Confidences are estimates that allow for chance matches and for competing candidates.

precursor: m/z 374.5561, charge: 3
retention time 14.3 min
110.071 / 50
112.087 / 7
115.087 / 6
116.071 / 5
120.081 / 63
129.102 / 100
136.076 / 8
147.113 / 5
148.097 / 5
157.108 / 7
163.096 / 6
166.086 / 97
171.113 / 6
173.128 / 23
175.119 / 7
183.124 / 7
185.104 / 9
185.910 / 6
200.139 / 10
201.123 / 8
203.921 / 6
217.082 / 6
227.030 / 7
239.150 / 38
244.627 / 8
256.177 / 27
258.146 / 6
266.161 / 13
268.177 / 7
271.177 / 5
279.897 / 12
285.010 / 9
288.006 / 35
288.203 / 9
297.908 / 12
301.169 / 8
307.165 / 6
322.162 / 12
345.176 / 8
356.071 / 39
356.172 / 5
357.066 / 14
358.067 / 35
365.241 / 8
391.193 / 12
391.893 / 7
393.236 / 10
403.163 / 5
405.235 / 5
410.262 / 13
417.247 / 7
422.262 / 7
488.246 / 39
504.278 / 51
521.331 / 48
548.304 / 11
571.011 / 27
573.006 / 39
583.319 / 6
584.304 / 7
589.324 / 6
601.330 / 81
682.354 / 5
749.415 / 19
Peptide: VRHKPSERL
Conf.: 99%
Monoisotopic mass: 1120.6465 Da | Error: -0.0 ppm | Share of listed intensity explained: 37% | Bond coverage: 6 of 8 | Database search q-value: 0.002 | Protein match: Kelch-like protein 6 (KLHL6, Q8WZ60) | Residues: 243-251 | Measured neutral mass: 1120.646 Da | Residues the ladder does not order: V1-R2, R8-L9
Fragment matches: 110.071 -> imm H, 112.087 -> imm R-NH3, 120.081 -> b2-NH3++, 239.150 -> b2-NH3+, 256.177 -> b2+, 271.177 -> y2-NH3+, 288.203 -> y2+, 301.169 -> y5++, 365.241 -> a3+, 393.236 -> b3+, 417.247 -> y3+, 422.262 -> internal RHK, 504.278 -> y4+, 521.331 -> b4+, 583.319 -> y5-H2O+, 584.304 -> y5-NH3+, 601.330 -> y5+

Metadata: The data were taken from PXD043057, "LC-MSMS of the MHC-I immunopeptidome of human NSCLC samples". The sample was obtained from Homo sapiens. Protease digestion: not performed. Spectra were acquired on orbitrap.